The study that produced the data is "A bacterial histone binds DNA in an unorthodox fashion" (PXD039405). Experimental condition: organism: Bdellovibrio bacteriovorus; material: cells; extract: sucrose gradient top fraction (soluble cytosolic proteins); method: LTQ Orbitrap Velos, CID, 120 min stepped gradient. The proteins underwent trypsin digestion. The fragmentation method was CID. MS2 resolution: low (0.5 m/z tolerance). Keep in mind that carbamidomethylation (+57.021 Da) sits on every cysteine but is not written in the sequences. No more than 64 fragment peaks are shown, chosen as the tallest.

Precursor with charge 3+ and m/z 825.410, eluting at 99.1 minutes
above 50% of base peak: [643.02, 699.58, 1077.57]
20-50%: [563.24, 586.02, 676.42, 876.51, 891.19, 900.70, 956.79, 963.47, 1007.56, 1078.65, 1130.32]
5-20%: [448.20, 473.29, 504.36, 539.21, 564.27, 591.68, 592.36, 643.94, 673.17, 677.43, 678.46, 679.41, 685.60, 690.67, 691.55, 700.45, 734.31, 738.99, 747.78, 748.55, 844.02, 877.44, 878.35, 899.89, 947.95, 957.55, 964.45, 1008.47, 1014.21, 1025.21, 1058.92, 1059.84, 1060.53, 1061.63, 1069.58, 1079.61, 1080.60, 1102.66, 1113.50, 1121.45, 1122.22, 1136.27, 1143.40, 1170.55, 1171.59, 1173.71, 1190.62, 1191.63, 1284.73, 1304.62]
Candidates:
* SKPLHDESIYNLNSSLLDEDGK 0.90
Modifications: none | Calculated mass: 2473.1973 Da | Share of listed intensity explained: 69% | Bonds covered: 12 of 21 | Organism: Bdellovibrio bacteriovorus | Measured neutral mass: 2473.208 Da | Order not fixed by the main ion series: S1-K2, P3-L4, H5-I9, S15-L16, E19-D20, G21-K22
Peak assignments: 448.20: y4 | 504.36: b9^2+ | 539.21: y10^2+ | 563.24: y5 | 564.27: y5 isotope | 586.02: b10^2+ | 643.02: b11^2+ | 676.42: y6 | 677.43: y6 isotope | 699.58: b12^2+ | 734.31: y13^2+ | 876.51: y8 | 891.19: b16-H2O^2+ | 899.89: b16^2+ | 956.79: b17^2+ or y17^2+ | 963.47: y9 | 964.45: y9 isotope | 1007.56: b9 | 1008.47: b9 isotope | 1014.21: b18^2+ | 1025.21: y18^2+ | 1060.53: y10-NH3 | 1061.63: y10-NH3 isotope | 1069.58: b19-H2O^2+ | 1077.57: y10 | 1130.32: y20^2+ | 1136.27: b20^2+ | 1170.55: b10 | 1171.59: b10 isotope | 1190.62: y11 | 1191.63: y11 isotope | 1284.73: b11 | 1304.62: y12